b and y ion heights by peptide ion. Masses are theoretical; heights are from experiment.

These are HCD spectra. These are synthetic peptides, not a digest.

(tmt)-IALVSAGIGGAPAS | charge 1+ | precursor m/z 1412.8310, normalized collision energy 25
(1139.699 1.00) b11
(954.619 0.50) b8
(626.444 0.38) b4
(784.513 0.26) b6
(841.534 0.24) b7
(1068.661 0.21) b10
(713.476 0.18) b5
(1011.640 0.16) b9
(527.375 0.15) b3
(1307.788 0.11) b13
(414.291 0.05) b2
(274.140 0.04) y3
(343.254 0.04) b1
(787.394 0.03) y10
(629.325 0.02) y8
(1070.584 0.02) y13
(572.304 0.01) y7
(700.362 0.01) y9
(999.547 0.01) y12
(1236.751 0.01) b12

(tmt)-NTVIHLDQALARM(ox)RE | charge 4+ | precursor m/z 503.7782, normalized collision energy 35
(544.329 1.00) b3
(445.261 0.88) b2
(657.413 0.68) b4
(397.740 0.39) b5 2+
(609.817 0.37) y10 2+
(452.566 0.34) y11 3+
(553.275 0.23) y9 2+
(495.761 0.22) y8 2+
(678.335 0.22) y5
(511.795 0.14) b7 2+
(611.343 0.12) b9 2+
(575.825 0.11) b8 2+
(344.213 0.10) b1
(703.404 0.10) b11 2+
(454.282 0.07) b6 2+
(734.888 0.06) y12 2+
(490.261 0.04) y12 3+
(304.162 0.03) y2
(148.060 0.02) y1
(431.732 0.02) y7 2+
(451.197 0.02) y3
(781.454 0.02) b12 2+
(794.472 0.02) b5
(667.885 0.01) b10 2+

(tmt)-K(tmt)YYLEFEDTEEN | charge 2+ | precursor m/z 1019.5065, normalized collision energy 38
(773.913 1.00) b8 2+
(651.879 0.33) b6 2+
(716.400 0.30) b7 2+
(587.428 0.21) b1
(1155.681 0.18) b5
(913.555 0.17) b3
(824.437 0.14) b9 2+
(750.491 0.13) b2
(1026.639 0.12) b4
(133.061 0.09) y1
(888.958 0.07) b10 2+
(1546.819 0.05) b8
(1302.750 0.04) b6
(262.103 0.03) y2
(953.480 0.03) b11 2+
(1431.792 0.03) b7

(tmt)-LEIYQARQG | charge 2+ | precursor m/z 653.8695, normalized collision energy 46
(472.297 1.00) b2
(585.381 0.63) b3
(748.444 0.26) b4
(343.254 0.24) b1
(835.442 0.14) y7
(876.503 0.09) b5
(431.236 0.08) y4
(722.358 0.08) y6
(964.485 0.08) y8
(204.098 0.07) y2
(360.199 0.07) y3
(947.540 0.05) b6
(559.295 0.04) y5

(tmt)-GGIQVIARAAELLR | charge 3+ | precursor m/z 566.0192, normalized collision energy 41
(175.119 1.00) y1
(648.385 0.70) b11 2+
(585.356 0.64) b4
(457.297 0.39) b3
(684.424 0.37) b5
(705.433 0.34) y13 2+
(704.927 0.25) b12 2+
(672.404 0.24) y6
(401.287 0.22) y3
(344.213 0.14) b2
(601.367 0.12) y5
(512.827 0.10) b8 2+
(761.469 0.09) b13 2+
(583.864 0.07) b10 2+
(288.203 0.05) y2
(530.330 0.05) y4
(797.508 0.05) b6
(287.192 0.04) b1
(1095.684 0.04) b9
(414.756 0.03) y7 2+
(450.275 0.03) y8 2+
(548.345 0.03) b9 2+
(556.351 0.03) y10 2+
(620.380 0.03) y11 2+
(868.545 0.03) b7
(506.817 0.02) y9 2+

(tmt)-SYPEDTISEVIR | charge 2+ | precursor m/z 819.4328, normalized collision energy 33
(817.478 1.00) y7
(1158.600 1.00) y10
(480.266 0.88) b2
(317.202 0.81) b1
(821.388 0.81) b5
(175.119 0.56) y1
(1321.663 0.29) y11
(387.271 0.27) y3
(922.436 0.26) b6
(1251.594 0.23) b9
(932.505 0.21) y8
(706.361 0.18) b4
(1350.663 0.16) b10
(1035.520 0.14) b7
(1463.747 0.14) b11
(288.203 0.09) y2
(603.346 0.09) y5
(579.804 0.08) y10 2+
(1061.547 0.07) y9
(1122.552 0.07) b8
(716.430 0.05) y6

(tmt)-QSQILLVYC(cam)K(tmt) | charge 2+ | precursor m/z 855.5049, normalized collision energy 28
(699.370 1.00) y3
(799.488 0.84) b5
(912.572 0.79) b6
(798.438 0.75) y4
(686.403 0.71) b4
(358.229 0.70) b1
(911.522 0.68) y5
(1011.640 0.66) b7
(536.306 0.56) y2
(573.319 0.53) b3
(1024.606 0.51) y6
(376.276 0.47) y1
(445.261 0.25) b2
(1352.781 0.25) y9
(1137.690 0.18) y7
(1174.703 0.18) b8
(1265.749 0.08) y8

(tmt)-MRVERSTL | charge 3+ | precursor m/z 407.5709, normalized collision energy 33
(132.102 1.00) y1
(259.160 0.81) b2 2+
(430.751 0.81) y7 2+
(373.215 0.59) b4 2+
(517.312 0.55) b2
(704.394 0.45) y6
(361.211 0.43) b1
(605.325 0.41) y5
(233.150 0.19) y2
(308.694 0.09) b3 2+
(451.266 0.09) b5 2+
(545.305 0.09) b7 2+
(320.182 0.07) y3

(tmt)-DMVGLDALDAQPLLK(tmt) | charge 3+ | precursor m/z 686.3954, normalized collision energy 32
(699.497 1.00) y4
(931.476 0.38) b7
(860.439 0.29) b6
(376.276 0.27) y1
(489.360 0.27) y2
(350.252 0.24) y4 2+
(575.306 0.17) b3
(632.328 0.14) b4
(745.412 0.13) b5
(602.444 0.12) y3
(1159.587 0.11) b9
(1044.560 0.08) b8
(1230.624 0.07) b10
(1358.682 0.07) b11
(898.592 0.05) y6
(476.238 0.04) b2
(827.555 0.04) y5
(1013.619 0.03) y7
(345.197 0.02) b1